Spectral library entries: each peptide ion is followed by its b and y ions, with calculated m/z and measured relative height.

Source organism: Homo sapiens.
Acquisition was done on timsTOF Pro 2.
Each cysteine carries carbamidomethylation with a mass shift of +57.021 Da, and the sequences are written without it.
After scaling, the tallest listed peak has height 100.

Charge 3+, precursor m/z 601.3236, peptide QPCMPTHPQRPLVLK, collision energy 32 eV
475.811	100	y8(2+)
594.864	10	y10(2+)
643.391	82	y11(2+)
708.911	78	y12(2+)
722.353	76	b12(2+)
725.503	50	y6
788.926	97	y13(2+)
837.453	98	y14(2+)
950.615	70	y8
1416.814	42	y12

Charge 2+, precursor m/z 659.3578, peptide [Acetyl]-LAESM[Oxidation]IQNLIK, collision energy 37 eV
260.197	77	y2
373.281	100	y3
487.324	91	y4
703.333	55	b6
831.392	65	b7
945.435	89	b8
1058.519	23	b9
1171.603	47	b10

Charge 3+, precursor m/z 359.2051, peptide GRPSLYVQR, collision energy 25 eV
214.130	24	b2
303.178	38	y2
311.183	23	b3
398.215	65	b4
402.246	83	y3
511.299	100	b5
565.309	43	y4
674.362	24	b6
678.393	20	y5

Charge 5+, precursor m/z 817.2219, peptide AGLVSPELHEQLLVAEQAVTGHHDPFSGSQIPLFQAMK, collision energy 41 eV
242.150	29	b3
278.153	10	y2
341.218	20	b4
349.190	14	y3
417.731	52	y7(2+)
428.250	22	b5
474.273	20	y8(2+)
477.249	19	y4
517.269	11	b10(2+)
581.299	17	b11(2+)
610.329	12	y11(2+)
624.317	13	y5
637.841	16	b12(2+)
694.383	37	b13(2+)
737.401	16	y6
743.917	17	b14(2+)
834.454	100	y7
904.489	6	b9
943.505	13	b18(2+)
947.538	8	y8
970.478	17	y17(2+)
998.989	16	y18(2+)
1033.531	20	b10
1043.563	11	b20(2+)
1049.512	16	y19(2+)
1075.597	7	y9
1099.047	21	y20(2+)
1134.565	18	y21(2+)
1162.629	16	y10
1198.594	19	y22(2+)
1219.650	7	y11
1263.116	12	y23(2+)
1298.634	5	y24(2+)
1306.682	11	y12
1348.168	10	y25(2+)
1568.278	18	b30(2+)

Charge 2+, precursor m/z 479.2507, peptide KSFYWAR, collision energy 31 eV
246.156	6	y2
432.235	17	y3
526.266	13	b4
595.299	17	y4
712.345	7	b5
742.367	17	y5
783.382	1	b6
829.399	100	y6

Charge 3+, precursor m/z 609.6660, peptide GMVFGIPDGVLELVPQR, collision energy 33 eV
400.230	44	y3
492.228	48	b5
499.299	100	y4
605.312	38	b6
611.843	41	y11(2+)
612.383	41	y5
741.425	79	y6
770.430	34	y14(2+)
817.391	39	b8
854.509	36	y7
874.413	17	b9
973.481	32	b10
1010.599	31	y9
1125.626	9	y10
1215.608	25	b12
1222.679	19	y11

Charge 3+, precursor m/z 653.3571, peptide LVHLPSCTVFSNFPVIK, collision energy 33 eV
350.219	24	b3
454.737	36	b8(2+)
456.318	25	y4
463.303	24	b4
476.269	32	y8(2+)
504.271	27	b9(2+)
560.355	14	b5
577.805	22	b10(2+)
603.386	18	y5
621.321	27	b11(2+)
647.388	11	b6
699.858	22	y12(2+)
717.429	29	y6
748.384	25	y13(2+)
800.403	27	b14(2+)
804.461	100	y7
807.418	31	b7
873.456	10	y15(2+)
908.466	23	b8
951.530	58	y8
1007.534	24	b9
1050.598	20	y9
1151.646	14	y10

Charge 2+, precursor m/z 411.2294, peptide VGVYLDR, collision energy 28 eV
290.146	60	y2
403.230	100	y3
566.293	58	y4
647.340	72	b6
722.383	89	y6

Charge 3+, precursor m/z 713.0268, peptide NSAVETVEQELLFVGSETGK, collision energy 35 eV
305.182	76	y3
434.225	66	y4
501.230	43	b5
521.257	56	y5
578.278	100	y6
602.278	38	b6
677.346	64	y7
701.346	64	b7
718.867	43	y13(2+)
824.415	36	y8
937.499	31	y9
958.448	66	b9
1050.583	51	y10
1087.490	51	b10
1179.626	45	y11
1200.574	68	b11
1436.727	22	y13